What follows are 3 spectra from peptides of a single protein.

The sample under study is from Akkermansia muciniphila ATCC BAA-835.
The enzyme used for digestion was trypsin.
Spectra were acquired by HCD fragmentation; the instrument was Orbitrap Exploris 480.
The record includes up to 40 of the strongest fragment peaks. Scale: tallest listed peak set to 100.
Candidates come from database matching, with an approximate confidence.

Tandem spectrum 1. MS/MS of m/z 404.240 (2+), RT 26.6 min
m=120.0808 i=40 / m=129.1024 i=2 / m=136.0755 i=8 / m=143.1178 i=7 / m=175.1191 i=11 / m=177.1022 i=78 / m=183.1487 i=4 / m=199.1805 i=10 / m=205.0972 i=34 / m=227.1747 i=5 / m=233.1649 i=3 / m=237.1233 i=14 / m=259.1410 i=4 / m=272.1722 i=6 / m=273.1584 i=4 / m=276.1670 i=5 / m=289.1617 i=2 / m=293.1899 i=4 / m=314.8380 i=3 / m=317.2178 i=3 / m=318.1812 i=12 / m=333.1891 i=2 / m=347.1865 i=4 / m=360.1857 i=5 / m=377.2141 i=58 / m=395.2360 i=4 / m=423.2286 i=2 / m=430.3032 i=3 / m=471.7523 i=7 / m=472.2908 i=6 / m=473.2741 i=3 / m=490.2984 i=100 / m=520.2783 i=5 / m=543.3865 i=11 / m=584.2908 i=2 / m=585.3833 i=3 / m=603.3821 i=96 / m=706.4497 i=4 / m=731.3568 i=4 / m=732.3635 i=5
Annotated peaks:
175.1191	y1
276.1670	y2
377.2141	y3
490.2984	y4
603.3821	y5
205.0972	b2
318.1812	b3
259.1410	y2-NH3
360.1857	y3-NH3
472.2908	y4-H2O
473.2741	y4-NH3
293.1899	y5-H2O^2+
177.1022	a2
395.2360	p-H2O^2+
199.1805	int(LL-CO)
227.1747	int(LL)
120.0808	F immonium
Likeliest peptide: GFLLTTR (firm, 99%)

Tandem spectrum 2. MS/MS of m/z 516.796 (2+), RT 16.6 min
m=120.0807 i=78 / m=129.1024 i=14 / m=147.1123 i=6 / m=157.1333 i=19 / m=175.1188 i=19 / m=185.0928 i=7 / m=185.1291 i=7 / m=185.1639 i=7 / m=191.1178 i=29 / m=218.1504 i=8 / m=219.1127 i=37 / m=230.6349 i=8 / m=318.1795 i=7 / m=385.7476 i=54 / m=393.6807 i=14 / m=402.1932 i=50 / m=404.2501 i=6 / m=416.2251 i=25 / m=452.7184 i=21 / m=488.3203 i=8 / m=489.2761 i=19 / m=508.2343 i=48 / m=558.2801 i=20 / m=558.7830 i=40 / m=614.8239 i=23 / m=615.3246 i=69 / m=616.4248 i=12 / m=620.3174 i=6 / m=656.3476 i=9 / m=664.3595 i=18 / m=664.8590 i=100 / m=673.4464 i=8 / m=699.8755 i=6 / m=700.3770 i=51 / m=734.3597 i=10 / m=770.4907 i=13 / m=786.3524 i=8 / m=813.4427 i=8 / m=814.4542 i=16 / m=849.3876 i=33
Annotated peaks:
175.1188	y1
488.3203	y4
616.4248	y5
673.4464	y6
770.4907	y7
385.7476	y7^2+
120.0807	F immonium
Likeliest peptide: FDPGKTVIR (firm, 99%)
Further peaks fit a co-eluting peptide: ALDNMSGVAR (2+, m/z 517.26): b2 185.1291, y5 489.2761, y6 620.3174, y7 734.3597, y8 849.3876

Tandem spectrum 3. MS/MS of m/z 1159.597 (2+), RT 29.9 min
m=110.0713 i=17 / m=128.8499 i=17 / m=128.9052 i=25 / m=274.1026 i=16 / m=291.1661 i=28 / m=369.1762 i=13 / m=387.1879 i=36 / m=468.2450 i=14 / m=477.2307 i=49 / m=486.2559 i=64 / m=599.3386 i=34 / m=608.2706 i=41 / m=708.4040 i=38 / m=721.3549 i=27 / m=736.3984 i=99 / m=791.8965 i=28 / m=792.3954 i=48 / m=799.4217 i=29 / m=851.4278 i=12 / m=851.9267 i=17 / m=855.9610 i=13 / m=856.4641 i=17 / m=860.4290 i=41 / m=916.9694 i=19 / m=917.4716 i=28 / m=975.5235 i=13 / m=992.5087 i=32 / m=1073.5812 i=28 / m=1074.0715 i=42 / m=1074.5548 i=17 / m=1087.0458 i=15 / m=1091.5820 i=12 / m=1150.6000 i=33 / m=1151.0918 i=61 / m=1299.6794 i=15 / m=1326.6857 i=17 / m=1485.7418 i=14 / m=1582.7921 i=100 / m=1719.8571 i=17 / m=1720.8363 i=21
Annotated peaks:
291.1661	y3
477.2307	y5
608.2706	y6
721.3549	y7
792.3954	y8
992.5087	y10
1091.5820	y11
1299.6794	y13
1485.7418	y15
1582.7921	y16
791.8965	y16^2+
1719.8571	y17
860.4290	y17^2+
916.9694	y18^2+
274.1026	b3
387.1879	b4
486.2559	b5
599.3386	b6
736.3984	b7
1326.6857	b13
799.4217	b16^2+
855.9610	b17^2+
1074.5548	y11-NH3
851.4278	y17-H2O^2+
369.1762	b4-H2O
468.2450	b5-H2O
708.4040	a7
1150.6000	p-H2O^2+
1151.0918	p-NH3^2+
110.0713	H immonium
851.9267	y17-H2O^2+ M+1
856.4641	b17^2+ M+1
917.4716	y18^2+ M+1
Likeliest peptide: GDTLVIHPGEHAVSLALMGEGSK (firm, 99%)

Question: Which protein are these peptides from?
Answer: Alpha-1,3-galactosidase A (glaA, B2UL12).

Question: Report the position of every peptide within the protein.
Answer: GDTLVIHPGEHAVSLALMGEGSK (73-95), FDPGKTVIR (246-254), GFLLTTR (476-482).

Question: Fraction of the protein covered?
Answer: 39 of the 596 residues, or 7%.